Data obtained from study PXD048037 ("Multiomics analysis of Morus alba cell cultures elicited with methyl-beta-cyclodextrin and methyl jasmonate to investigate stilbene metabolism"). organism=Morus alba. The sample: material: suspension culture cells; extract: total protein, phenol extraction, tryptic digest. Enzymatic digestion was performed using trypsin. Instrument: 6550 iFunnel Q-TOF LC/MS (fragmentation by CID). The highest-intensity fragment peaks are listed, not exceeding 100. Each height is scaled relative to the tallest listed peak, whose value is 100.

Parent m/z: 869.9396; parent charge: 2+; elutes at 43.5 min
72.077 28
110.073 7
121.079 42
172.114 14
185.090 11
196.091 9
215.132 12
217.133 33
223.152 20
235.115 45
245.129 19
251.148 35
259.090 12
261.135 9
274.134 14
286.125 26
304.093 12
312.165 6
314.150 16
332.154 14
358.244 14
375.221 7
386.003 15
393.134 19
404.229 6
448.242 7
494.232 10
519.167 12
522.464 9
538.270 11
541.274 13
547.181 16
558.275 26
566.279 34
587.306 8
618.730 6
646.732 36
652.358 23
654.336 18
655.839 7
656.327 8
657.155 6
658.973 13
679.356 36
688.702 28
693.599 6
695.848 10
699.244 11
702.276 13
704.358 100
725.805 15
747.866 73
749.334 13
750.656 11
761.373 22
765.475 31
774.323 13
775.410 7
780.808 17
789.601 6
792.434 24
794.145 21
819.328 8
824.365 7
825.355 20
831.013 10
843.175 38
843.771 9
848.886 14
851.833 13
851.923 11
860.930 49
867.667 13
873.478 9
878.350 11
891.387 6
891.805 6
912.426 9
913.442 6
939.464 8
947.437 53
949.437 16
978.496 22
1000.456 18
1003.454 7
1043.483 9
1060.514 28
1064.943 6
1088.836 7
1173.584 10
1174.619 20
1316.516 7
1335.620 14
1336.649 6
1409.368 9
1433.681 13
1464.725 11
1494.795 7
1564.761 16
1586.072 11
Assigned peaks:
mz,ion
404.229,y4
704.358,y6
761.373,y7
947.437,y9
1060.514,y10
1173.584,y11
587.306,y11(2+)
655.839,y12(2+)
747.866,y14(2+)
245.129,b2
566.279,b5
679.356,b6
792.434,b7
978.496,b9
1564.761,b15
1043.483,y10-NH3
695.848,y13-NH3(2+)
314.150,b3-H2O
217.133,a2
860.930,p-H2O(2+)
110.073,imm H
Peptide candidates:
  MLSPHILGEGHYGTAR (confidence 99%)
Elemental formula: C76H119N23O22S
Mass error: +1.5 ppm
Bond coverage: 9 of 15
Source protein: ATP synthase subunit beta (L484_025862, W9R2H6)
Residues: 433-448
Measured neutral mass: 1737.865 Da
Stretches of unproven order: M1-L2, S3-P4, G8-E9, H11-Y12, G13-A15